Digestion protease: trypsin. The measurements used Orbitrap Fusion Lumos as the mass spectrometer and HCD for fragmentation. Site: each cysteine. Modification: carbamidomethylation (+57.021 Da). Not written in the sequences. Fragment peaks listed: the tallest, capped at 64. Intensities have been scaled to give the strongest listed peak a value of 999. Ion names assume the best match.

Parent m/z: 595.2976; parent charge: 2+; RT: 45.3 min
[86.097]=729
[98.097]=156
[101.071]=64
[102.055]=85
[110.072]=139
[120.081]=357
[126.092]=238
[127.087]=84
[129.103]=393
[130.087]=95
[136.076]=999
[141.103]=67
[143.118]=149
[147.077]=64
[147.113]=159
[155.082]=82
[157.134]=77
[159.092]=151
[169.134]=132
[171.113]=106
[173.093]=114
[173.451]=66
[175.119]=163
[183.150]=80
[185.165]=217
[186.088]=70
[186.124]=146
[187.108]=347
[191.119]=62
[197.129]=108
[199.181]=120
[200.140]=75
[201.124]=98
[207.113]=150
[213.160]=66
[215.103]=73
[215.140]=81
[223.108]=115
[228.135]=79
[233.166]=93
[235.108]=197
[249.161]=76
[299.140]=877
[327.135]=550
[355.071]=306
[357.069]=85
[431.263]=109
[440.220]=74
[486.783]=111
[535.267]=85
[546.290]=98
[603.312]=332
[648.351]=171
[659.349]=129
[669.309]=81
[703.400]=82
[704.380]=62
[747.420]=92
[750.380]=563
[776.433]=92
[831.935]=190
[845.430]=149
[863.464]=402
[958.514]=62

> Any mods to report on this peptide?
Yes (deamidation on N6).

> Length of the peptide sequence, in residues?
Length: 11 residues.

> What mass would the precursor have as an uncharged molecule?
Neutral mass: 1188.581 Da; formula: (m/z − 1.00728) × 2.

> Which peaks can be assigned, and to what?
147.113 (y1 +K) | 431.263 (y5) | 546.290 (y6 +N(deam)) | 603.312 (y7 +G) | 750.380 (y8 +F) | 863.464 (y9 +I) | 327.135 (b2 +YY) | 440.220 (b3 +I) | 129.103 (y1-H2O) | 130.087 (y1-NH3) | 299.140 (a2) | 143.118 (int AV-CO) | 171.113 (int AV) | 186.088 (int GGA) | 228.135 (int GAV) | 86.097 (immonium L/I) | 120.081 (immonium F) | 136.076 (immonium Y)

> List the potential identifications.
YYIFGN(deam)GGAVK [firm]

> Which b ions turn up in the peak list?
b2 and b3.

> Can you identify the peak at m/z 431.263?
m/z 431.263 = y5; the last 5 residues (GGAVK), charge 1+.

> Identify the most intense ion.
m/z 136.076 is labelled immonium Y, which refers to the immonium ion of tyrosine.